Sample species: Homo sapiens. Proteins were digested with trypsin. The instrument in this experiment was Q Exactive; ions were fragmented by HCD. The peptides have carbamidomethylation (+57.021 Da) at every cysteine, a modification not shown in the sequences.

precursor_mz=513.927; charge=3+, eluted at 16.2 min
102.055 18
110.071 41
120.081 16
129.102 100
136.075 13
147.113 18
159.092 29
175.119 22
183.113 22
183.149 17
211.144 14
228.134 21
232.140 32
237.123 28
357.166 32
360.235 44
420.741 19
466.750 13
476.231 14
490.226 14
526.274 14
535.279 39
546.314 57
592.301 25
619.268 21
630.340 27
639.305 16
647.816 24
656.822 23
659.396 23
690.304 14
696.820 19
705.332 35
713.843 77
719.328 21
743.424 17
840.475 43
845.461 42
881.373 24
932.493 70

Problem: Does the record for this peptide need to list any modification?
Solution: No, none.

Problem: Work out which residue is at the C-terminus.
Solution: Arginine, symbol R.

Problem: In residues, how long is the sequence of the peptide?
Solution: The peptide is 13 residues long.

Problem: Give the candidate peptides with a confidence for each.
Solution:
  LNENHSGELWKGR (confident, 99%)

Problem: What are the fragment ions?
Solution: 102.06 -> E immonium, 110.07 -> H immonium, 159.09 -> W immonium, 175.12 -> y1, 228.13 -> b2, 232.14 -> y2, 360.24 -> y3, 466.75 -> y8++, 476.23 -> y12+++, 526.27 -> y9-H2O++, 535.28 -> y9++, 546.31 -> y4, 592.30 -> y10++, 647.82 -> y11-H2O++, 656.82 -> y11++, 659.40 -> y5, 705.33 -> y12-NH3++, 713.84 -> y12++, 845.46 -> y7, 881.37 -> b8, 932.49 -> y8